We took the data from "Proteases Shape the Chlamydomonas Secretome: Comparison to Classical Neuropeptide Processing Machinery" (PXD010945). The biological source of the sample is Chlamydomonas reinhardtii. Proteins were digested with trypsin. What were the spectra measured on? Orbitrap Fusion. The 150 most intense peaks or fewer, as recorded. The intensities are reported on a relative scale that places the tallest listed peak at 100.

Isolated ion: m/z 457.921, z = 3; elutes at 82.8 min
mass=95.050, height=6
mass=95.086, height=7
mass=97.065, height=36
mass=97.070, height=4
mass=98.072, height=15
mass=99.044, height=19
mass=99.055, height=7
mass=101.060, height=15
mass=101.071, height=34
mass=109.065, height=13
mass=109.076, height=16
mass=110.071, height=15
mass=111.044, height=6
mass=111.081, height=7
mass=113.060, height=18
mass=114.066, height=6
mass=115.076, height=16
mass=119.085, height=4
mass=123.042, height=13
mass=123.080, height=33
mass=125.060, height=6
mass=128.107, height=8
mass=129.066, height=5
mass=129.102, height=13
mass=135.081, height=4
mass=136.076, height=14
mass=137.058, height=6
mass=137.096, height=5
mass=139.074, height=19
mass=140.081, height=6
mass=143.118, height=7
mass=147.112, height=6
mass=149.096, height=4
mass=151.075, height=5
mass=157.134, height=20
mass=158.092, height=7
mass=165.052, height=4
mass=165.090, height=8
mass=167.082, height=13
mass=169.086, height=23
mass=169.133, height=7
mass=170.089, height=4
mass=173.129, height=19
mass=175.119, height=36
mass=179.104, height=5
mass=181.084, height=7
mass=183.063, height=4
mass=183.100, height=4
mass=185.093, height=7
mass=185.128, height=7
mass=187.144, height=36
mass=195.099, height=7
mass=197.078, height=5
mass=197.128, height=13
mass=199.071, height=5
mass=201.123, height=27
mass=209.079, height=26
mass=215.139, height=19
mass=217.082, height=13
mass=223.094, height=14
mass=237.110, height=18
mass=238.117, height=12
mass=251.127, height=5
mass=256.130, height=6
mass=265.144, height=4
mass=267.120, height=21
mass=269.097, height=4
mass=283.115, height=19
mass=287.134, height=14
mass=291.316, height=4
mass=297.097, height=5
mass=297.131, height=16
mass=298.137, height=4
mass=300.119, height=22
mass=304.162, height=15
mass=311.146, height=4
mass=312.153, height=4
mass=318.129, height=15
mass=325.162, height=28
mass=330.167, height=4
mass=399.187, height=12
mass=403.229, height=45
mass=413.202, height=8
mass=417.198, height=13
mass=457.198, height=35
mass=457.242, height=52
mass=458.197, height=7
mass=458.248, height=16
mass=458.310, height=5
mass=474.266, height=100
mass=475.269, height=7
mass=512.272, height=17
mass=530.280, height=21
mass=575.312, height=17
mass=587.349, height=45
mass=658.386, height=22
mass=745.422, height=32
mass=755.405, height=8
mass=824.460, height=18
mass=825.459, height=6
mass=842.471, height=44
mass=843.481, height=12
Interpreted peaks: {"175.119": "y1", "304.162": "y2", "403.229": "y3", "474.266": "y4", "587.349": "y5", "658.386": "y6", "745.422": "y7", "842.471": "y8", "201.123": "b2", "417.198": "b4", "530.280": "b5", "158.092": "y1-NH3", "287.134": "y2-NH3", "824.460": "y8-H2O", "399.187": "b4-H2O", "512.272": "b5-H2O", "173.129": "a2", "238.117": "PSA-H2O internal", "256.130": "PSA internal", "300.119": "TDT-H2O internal", "312.153": "DTL-H2O internal", "318.129": "TDT internal", "330.167": "DTL internal", "475.269": "y4 M+1", "825.459": "y8-H2O M+1", "843.481": "y8 M+1"}
Peptide matches: {"VTDTLPSALAVER": 0.99}
Mods: none
Explained intensity: 38%
Bonds covered: 10 of 12
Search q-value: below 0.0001
From protein: fructose-bisphosphate aldolase (CHLRE_02g093450v5, A8I9H5)
Location: 143-155
Observed mass: 1370.741 Da
Order taken from the database: V1-T2, D3-T4